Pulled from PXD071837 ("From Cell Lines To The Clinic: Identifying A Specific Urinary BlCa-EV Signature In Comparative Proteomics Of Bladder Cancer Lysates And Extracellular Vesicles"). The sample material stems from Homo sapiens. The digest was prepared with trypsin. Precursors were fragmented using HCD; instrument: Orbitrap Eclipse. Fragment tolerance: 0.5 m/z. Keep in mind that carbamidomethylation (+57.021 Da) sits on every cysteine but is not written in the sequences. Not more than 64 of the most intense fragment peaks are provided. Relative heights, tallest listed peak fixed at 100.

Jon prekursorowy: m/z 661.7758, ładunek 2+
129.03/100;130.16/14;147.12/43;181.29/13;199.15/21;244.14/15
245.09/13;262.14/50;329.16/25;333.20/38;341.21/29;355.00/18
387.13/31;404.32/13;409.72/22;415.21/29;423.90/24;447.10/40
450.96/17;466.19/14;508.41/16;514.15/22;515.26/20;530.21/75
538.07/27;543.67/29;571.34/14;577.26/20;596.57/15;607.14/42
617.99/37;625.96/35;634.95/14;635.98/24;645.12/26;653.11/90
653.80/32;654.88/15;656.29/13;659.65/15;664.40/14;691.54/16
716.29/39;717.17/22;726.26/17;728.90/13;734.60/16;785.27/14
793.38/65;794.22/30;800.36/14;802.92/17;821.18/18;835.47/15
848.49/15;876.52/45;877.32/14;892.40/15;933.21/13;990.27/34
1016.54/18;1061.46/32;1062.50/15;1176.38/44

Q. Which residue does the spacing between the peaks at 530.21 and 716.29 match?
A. gap=186.08; residue=tryptophan (W); residue mass=186.08

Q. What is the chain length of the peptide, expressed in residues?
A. The peptide has 11 residues.

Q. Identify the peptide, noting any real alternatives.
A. REEDWCGGADK
How sure: 99%

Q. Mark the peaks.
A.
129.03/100 [a1+ or y1-H2O+];130.16/14 [none];147.12/43 [y1+];181.29/13 [none];199.15/21 [none];244.14/15 [y2-H2O+]
245.09/13 [none];262.14/50 [y2+];329.16/25 [none];333.20/38 [y3+];341.21/29 [none];355.00/18 [none]
387.13/31 [a3+];404.32/13 [none];409.72/22 [none];415.21/29 [b3+];423.90/24 [none];447.10/40 [y5+]
450.96/17 [none];466.19/14 [none];508.41/16 [none];514.15/22 [none];515.26/20 [none];530.21/75 [b4+]
538.07/27 [none];543.67/29 [none];571.34/14 [none];577.26/20 [none];596.57/15 [none];607.14/42 [y6+]
617.99/37 [none];625.96/35 [none];634.95/14 [none];635.98/24 [none];645.12/26 [none];653.11/90 [precursor-H2O++]
653.80/32 [none];654.88/15 [none];656.29/13 [none];659.65/15 [none];664.40/14 [none];691.54/16 [none]
716.29/39 [b5+];717.17/22 [b5+ iso1];726.26/17 [none];728.90/13 [none];734.60/16 [none];785.27/14 [none]
793.38/65 [y7+];794.22/30 [y7+ iso1];800.36/14 [none];802.92/17 [none];821.18/18 [none];835.47/15 [none]
848.49/15 [none];876.52/45 [none];877.32/14 [none];892.40/15 [none];933.21/13 [b7+];990.27/34 [b8+]
1016.54/18 [none];1061.46/32 [b9+];1062.50/15 [b9+ iso1];1176.38/44 [b10+]